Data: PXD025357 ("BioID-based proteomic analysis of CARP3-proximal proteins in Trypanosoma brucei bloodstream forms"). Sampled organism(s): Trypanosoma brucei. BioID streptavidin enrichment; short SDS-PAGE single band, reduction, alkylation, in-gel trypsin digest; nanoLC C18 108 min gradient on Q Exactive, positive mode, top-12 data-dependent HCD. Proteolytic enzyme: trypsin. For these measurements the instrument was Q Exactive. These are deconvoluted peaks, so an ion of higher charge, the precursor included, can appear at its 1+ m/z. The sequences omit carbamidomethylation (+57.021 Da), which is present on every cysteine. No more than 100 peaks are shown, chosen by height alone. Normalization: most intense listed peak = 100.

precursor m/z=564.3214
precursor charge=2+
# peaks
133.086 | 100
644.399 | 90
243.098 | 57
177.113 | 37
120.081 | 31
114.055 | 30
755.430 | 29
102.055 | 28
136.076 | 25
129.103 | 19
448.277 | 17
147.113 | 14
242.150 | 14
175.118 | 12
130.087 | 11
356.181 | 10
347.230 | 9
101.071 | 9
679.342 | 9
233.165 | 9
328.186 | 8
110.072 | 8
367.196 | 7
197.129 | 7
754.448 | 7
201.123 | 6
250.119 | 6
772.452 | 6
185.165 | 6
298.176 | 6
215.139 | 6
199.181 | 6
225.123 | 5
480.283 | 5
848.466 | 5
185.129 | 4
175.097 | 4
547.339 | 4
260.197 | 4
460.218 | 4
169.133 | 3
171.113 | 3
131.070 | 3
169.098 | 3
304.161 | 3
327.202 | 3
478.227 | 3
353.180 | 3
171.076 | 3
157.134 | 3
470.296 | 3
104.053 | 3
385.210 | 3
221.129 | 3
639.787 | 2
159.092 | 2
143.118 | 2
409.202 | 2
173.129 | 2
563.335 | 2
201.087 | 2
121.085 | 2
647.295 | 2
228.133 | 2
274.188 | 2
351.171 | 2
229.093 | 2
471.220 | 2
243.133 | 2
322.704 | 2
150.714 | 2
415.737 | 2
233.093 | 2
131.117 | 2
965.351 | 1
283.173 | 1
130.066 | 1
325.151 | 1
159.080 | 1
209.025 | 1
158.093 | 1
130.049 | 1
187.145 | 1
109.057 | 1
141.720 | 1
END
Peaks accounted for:
| m/z | ion |
|---|---|
| 644.399 | y6 |
| 243.098 | b2 |
| 114.055 | b1 |
| 755.430 | y7-NH3 |
| 102.055 | immonium E |
| 129.103 | y1-H2O |
| 448.277 | y4 |
| 147.113 | y1 |
| 130.087 | y1-NH3 |
| 356.181 | b3 |
| 347.230 | y3 |
| 101.071 | immonium Q |
| 328.186 | a3 |
| 754.448 | y7-H2O |
| 772.452 | y7 |
| 298.176 | internal PVT |
| 547.339 | y5 |
| 260.197 | y2 |
| 385.210 | internal PVTS |
| 322.704 | y6 2+ |
Putative peptide: [+42.0106]-AELQPVTSLK - very strong, 99%
Chemical formula: C50H86N12O17
Mass error: +4.3 ppm
Explained intensity: 47%
Cleavages seen: 9 of 9
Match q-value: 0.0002
Protein: aspartate carbamoyltransferase (Tb05.6E7.770, Q57U84)
Species: Trypanosoma brucei